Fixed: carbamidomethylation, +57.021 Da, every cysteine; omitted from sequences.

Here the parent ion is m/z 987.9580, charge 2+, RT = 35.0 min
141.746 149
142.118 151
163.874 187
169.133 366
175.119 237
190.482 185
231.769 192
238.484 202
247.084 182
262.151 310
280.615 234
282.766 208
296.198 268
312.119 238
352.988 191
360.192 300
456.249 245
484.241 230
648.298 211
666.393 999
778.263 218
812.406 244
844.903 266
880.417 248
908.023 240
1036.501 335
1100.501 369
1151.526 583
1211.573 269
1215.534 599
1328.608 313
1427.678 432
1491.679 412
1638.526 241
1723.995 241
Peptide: TDAPVYIDGDM(+15.99)N(+0.98)KYLSR
Probability: 0.90
Error: -1.3 ppm | Backbone bonds with an ion: 7 of 16 | Neutral mass: 1973.901 Da | Residues the ladder does not order: T1-V5, G9-N12, K13-L15
Fragment ions: 175.119 y1, 262.151 y2, 360.192 internal PVY, 456.249 a5, 484.241 b5, 666.393 y5, 1036.501 y9-CH4SO, 1100.501 y9, 1151.526 y10-CH4SO, 1215.534 y10, 1328.608 y11, 1427.678 y12-CH4SO, 1491.679 y12

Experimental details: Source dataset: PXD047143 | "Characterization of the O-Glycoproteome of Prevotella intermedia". The biological material was derived from Prevotella intermedia ATCC 25611 = DSM 20706. Digest: trypsin. The data come from Orbitrap Fusion Lumos.